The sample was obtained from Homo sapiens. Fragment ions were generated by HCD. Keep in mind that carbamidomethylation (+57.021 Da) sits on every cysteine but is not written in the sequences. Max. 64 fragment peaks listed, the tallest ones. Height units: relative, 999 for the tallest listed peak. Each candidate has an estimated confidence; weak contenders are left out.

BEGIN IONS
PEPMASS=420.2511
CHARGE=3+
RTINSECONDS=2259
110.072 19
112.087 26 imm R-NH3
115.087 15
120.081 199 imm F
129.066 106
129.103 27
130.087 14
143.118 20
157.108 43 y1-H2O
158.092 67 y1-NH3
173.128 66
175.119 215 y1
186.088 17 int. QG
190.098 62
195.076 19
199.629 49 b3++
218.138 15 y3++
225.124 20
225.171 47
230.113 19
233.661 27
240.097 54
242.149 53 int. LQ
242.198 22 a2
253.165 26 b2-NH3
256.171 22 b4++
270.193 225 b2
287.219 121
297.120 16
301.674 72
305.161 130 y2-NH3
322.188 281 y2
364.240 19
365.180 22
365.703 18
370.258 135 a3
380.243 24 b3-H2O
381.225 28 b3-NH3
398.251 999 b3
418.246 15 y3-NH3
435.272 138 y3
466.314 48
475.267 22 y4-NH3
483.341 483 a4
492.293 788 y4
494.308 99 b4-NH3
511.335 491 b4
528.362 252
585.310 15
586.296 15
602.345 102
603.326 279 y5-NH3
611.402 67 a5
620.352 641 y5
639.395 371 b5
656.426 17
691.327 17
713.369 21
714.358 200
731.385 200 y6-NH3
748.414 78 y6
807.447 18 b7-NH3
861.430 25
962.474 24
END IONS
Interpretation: RLQLQQGLFR
Conf.: 0.99
Mods: none | Chemical formula: C56H95N19O14 | Theoretical neutral mass: 1257.7306 Da | From protein: Gigaxonin (GAN, Q9H2C0) | Measured neutral mass: 1257.731 Da